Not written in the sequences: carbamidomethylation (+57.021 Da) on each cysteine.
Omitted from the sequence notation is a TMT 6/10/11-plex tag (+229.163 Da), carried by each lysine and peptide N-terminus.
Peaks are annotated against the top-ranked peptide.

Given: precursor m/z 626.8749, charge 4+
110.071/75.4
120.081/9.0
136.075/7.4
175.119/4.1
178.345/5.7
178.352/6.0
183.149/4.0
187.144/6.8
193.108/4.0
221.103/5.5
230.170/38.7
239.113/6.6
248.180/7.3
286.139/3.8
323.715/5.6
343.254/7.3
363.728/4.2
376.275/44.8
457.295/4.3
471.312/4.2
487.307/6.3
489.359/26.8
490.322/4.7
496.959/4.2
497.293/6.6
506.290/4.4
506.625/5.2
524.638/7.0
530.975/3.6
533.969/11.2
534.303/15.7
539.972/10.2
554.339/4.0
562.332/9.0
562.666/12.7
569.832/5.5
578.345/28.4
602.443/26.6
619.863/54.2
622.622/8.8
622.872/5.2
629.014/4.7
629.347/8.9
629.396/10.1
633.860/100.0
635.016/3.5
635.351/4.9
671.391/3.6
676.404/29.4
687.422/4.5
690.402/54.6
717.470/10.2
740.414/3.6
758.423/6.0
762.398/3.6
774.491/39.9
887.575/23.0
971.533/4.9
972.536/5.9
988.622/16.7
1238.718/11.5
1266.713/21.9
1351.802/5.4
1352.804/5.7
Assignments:
* 110.071 = Imm-H
* 120.081 = Imm-F
* 221.103 = int HT-H2O
* 230.170 = whole tag
* 239.113 = int HT
* 286.139 = int LGD
* 323.715 = b3++
* 343.254 = b1
* 363.728 = b4-NH3++
* 376.275 = y1
* 457.295 = b6++
* 489.359 = y2
* 490.322 = b2
* 506.290 = b12+++
* 506.625 = b12+++ 13C
* 539.972 = b13+++
* 554.339 = y8-H2O++
* 569.832 = b9++
* 602.443 = y3
* 622.622 = prec-NH3++++
* 622.872 = prec-NH3++++ 13C
* 629.396 = b3-NH3
* 633.860 = b10++
* 635.016 = b16+++
* 635.351 = b16+++ 13C
* 690.402 = b11++
* 717.470 = y4
* 774.491 = y5
* 887.575 = y6
* 988.622 = y7
* 1238.718 = a10
* 1266.713 = b10
ID: LFRPVAAD[-18.0106]GQLHTLGDLLK [fairly high, 85%]
Mass error: +1.0 ppm
Protein match: Autophagy protein 5 (ATG5, Q9H1Y0)
Residues: 202-220
Species: Homo sapiens
Order taken from the database: P4-A6, A7-G9

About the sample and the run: Species in the dataset: Homo sapiens and Mus musculus. The sample: material: patient-derived xenograft tumor; clinical group: ER-positive breast cancer; fraction: 04. Digested with trypsin. Instrument = LTQ Orbitrap; fragmentation = HCD.